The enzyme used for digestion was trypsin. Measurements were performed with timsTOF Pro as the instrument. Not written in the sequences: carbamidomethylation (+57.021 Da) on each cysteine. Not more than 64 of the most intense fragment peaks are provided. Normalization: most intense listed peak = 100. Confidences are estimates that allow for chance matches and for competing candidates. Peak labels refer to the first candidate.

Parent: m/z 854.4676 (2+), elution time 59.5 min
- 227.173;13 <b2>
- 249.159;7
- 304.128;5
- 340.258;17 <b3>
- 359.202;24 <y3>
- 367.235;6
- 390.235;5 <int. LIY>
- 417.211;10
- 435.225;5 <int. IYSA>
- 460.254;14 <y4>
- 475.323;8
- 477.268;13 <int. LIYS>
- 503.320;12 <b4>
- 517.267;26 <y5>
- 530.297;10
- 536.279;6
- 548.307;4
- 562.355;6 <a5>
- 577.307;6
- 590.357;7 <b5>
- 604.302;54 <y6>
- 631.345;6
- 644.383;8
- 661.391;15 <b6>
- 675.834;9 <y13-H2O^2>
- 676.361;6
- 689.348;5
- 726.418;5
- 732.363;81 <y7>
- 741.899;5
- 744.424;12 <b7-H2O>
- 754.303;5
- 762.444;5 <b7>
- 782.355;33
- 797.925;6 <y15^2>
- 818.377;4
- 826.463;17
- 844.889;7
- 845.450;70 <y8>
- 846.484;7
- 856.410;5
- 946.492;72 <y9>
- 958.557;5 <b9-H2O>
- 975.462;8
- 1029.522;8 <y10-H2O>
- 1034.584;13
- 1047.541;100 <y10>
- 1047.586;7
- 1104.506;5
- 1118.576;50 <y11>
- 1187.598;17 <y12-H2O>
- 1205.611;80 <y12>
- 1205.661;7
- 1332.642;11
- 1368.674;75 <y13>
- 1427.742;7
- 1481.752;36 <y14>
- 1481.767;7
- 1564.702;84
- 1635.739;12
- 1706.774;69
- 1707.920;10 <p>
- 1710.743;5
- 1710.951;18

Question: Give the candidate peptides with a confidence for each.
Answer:
#1 LLIYSATTLQSGTPSR [very high]

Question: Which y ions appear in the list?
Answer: y3, y4, y5, y6, y7, y8, y9, y10, y11, y12, y13, y14 and y15.

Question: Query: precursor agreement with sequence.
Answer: Calculation gives m/z 854.4674, hence an error of +0.2 ppm.

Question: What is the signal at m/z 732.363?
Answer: The signal at m/z 732.363 corresponds to y7, namely the last 7 residues (QSGTPSR), charge 1+.